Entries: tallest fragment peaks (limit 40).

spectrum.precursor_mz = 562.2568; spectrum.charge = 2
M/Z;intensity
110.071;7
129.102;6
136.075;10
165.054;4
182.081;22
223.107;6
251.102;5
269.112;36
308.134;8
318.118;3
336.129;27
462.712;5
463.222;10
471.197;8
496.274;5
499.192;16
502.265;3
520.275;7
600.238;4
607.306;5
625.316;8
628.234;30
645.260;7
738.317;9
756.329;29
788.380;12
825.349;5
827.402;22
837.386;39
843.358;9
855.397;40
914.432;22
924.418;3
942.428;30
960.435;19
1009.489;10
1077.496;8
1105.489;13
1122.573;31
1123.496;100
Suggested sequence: [Gln->pyro-Glu]-QSHYEKVSY - 99%
Formula: C51H70N12O17
Monoisotopic mass: 1122.4982 Da
Precursor error: +0.8 ppm
Backbone bonds with an ion: 7 of 8
From protein: Integrator complex subunit 9 (INTS9, Q9NV88)
Observed mass: 1122.499 Da
Order not shown by the fragments: Q1-S2
Peak labels:
precursor	1123.496
b7	855.397
b7-H2O	837.386
y2	269.112
b8	942.428
b5	628.234
b6	756.329
b3	336.129
a7	827.402
y1	182.081
a8	914.432
b4	499.192
y6	788.380
y7 2+	463.222
imm Y	136.075
b6-H2O	738.317
a3	308.134
a4	471.197
y5	625.316
int YEKV	520.275
imm H	110.071
b8-H2O 2+	462.712
y4	496.274
y5-H2O	607.306
y2-H2O	251.102
a5	600.238
b3-H2O	318.118
b8-H2O	924.418

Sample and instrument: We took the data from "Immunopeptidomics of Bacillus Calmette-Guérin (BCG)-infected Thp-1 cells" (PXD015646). Experimental condition: organism: Homo sapiens infected with Mycobacterium bovis BCG; strain: THP-1; material: macrophage-like cells (PMA-differentiated); treatment: infection with BCG-GFP; extract: HLA class I-bound peptides (W6/32 immunoprecipitation); fraction: pooled odd HPLC fractions. Protease digestion: not performed. Acquisition was done on Orbitrap Fusion Lumos.